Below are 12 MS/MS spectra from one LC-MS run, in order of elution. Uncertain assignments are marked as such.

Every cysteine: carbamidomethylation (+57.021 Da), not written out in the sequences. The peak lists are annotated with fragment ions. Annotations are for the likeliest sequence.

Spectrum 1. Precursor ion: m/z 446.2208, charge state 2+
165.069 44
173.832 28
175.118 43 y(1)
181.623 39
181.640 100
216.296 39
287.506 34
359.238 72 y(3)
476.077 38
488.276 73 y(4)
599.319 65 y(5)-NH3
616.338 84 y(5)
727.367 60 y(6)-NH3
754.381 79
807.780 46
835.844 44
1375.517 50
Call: M(ox)QQEALR
Est. probability: 0.95

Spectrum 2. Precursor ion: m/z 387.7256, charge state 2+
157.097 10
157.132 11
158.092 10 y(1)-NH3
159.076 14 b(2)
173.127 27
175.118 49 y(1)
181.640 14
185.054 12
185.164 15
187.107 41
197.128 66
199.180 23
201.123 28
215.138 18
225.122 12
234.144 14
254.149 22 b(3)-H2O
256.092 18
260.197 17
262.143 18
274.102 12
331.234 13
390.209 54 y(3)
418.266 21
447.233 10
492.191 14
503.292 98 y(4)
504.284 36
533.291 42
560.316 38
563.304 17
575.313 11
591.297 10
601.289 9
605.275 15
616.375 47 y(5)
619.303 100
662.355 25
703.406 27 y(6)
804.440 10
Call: ASLLQSR
Est. probability: 0.90

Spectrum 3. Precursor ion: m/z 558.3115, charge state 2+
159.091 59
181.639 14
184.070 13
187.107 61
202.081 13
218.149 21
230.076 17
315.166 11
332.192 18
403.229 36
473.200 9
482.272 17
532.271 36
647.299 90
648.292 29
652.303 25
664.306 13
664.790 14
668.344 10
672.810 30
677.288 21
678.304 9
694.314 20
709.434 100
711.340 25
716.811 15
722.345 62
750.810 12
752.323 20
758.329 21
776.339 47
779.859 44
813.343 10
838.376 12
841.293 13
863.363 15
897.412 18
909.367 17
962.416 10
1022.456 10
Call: not identified

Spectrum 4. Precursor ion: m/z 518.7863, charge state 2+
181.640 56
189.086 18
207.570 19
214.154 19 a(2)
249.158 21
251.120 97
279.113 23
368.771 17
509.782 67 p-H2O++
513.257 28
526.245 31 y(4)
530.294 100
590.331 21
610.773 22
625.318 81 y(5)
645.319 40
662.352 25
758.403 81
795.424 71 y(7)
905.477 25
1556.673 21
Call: QLGIVESYK
Est. probability: 0.85
Likely interfering peptide: MFIDPNATK, 2+, precursor 518.76. Ions: y(5) (530.29); y(6) (645.32); y(7) (758.40); y(8) (905.48)

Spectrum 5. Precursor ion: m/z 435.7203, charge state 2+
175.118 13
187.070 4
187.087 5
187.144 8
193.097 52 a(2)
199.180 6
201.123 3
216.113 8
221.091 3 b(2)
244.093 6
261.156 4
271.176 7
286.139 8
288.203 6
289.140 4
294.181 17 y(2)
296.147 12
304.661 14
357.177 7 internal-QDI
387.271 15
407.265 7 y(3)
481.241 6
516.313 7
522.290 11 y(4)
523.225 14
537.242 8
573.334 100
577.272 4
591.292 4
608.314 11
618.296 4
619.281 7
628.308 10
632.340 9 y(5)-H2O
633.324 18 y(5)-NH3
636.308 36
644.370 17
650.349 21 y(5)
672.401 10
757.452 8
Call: GYQDIFK
Est. probability: 0.80

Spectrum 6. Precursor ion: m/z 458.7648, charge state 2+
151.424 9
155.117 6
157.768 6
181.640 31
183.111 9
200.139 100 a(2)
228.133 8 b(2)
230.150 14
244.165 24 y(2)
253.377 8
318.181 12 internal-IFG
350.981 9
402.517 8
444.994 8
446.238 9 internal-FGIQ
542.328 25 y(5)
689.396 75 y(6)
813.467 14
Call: NIFGIQPK
Est. probability: 0.70

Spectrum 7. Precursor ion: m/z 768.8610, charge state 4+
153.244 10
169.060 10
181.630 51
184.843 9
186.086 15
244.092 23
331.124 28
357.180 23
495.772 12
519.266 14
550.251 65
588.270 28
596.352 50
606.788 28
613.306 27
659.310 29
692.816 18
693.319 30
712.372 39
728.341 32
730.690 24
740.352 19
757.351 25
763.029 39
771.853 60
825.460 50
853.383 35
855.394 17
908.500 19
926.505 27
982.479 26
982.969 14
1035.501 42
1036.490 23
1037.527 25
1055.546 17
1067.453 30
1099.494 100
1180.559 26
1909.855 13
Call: none found

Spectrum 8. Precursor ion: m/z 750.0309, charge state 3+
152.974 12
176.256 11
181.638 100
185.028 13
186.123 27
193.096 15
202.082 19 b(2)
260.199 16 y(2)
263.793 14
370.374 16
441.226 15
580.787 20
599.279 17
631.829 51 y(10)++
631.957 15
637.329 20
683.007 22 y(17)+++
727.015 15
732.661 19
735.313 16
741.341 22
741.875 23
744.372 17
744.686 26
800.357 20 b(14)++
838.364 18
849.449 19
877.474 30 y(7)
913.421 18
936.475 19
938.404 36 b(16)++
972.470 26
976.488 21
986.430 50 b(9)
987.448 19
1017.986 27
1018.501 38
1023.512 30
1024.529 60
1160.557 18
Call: NSSQGHFLDTHFNNFELLK
Est. probability: 0.85

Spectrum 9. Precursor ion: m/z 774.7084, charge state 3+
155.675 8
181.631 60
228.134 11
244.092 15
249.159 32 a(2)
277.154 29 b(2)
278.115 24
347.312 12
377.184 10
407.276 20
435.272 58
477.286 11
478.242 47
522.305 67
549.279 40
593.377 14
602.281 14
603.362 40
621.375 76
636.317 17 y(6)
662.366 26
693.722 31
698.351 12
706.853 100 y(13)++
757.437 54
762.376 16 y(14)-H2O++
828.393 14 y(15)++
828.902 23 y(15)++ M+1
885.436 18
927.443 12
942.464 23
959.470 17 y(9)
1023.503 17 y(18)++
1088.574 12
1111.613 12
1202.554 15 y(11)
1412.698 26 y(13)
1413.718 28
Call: LYYNINEPLNESVHMATSAR
Est. probability: 0.90

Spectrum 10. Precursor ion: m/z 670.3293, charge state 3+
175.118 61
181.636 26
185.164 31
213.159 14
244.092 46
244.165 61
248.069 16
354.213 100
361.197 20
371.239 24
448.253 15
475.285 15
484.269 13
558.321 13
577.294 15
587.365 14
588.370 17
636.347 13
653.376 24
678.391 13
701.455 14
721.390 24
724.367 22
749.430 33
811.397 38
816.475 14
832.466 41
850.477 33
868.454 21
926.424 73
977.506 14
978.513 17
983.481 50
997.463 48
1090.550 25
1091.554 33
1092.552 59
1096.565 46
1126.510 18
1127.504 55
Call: unknown
Part of the spectrum fits: DQLDFYSGGPLK, 2+, precursor 670.33. Ions: b(2) (244.09); y(6) (558.32); y(7) (721.39); y(8) (868.45); y(9) (983.48); y(10) (1096.57)

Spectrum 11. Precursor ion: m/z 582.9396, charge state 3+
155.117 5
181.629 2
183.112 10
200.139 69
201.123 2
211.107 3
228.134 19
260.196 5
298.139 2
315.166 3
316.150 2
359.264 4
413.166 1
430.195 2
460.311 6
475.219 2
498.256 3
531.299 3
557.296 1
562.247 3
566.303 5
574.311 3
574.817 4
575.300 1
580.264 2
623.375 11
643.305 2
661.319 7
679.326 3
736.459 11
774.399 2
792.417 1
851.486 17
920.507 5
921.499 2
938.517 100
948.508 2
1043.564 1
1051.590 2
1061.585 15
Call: unknown

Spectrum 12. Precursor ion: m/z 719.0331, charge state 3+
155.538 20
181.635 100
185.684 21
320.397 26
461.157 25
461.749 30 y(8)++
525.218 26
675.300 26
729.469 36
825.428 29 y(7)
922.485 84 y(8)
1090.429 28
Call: ITMHAAVFTNFPDVTVTYK
Est. probability: 0.60

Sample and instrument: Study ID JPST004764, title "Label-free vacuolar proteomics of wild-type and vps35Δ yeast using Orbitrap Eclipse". The analysed material came from Saccharomyces cerevisiae. Sample details: strain: BY4741; material: isolated vacuoles; genotype: vps35 deletion; time: stationary phase. Proteins were subjected to digestion with trypsin. Instrument used: Orbitrap Eclipse. Fragmentation used: HCD.